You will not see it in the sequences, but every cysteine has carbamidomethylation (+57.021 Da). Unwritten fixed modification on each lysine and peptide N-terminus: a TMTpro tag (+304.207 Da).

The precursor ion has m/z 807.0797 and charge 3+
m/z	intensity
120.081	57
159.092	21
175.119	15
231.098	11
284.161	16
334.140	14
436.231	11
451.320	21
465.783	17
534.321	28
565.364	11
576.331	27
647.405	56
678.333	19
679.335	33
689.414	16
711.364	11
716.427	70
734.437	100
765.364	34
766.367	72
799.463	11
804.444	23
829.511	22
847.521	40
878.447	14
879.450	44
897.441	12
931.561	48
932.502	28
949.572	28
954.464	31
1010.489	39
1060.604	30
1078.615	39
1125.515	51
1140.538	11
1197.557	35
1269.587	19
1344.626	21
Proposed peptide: AGTLSITEFADMLSGNAGGFR
Estimated probability: 0.90
Backbone bonds with an ion: 9 of 20; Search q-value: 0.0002; Source protein: Plectin (Plec, P30427); Residues: 4364-4384; Protein's organism: Rattus norvegicus; Neutral mass: 2418.217 Da
Identified fragments: b5 at 734.437, b5-H2O at 716.427, imm. F at 120.081, b4 at 647.405, b6 at 847.521, y8 at 765.364, b3 at 534.321, b6-H2O at 829.511, y7 at 678.333, y1 at 175.119, internal FAD at 334.140, y9 at 878.447, y4 at 436.231

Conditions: Sampled organism(s): Rattus norvegicus. Experimental condition: material: hippocampus; time: young adult (8 weeks old at start); tmt mix: ethanol gavage and water gavage rats; fraction: 14. Digestion of the proteins employed trypsin. Mass spectrometer used: Q Exactive HF.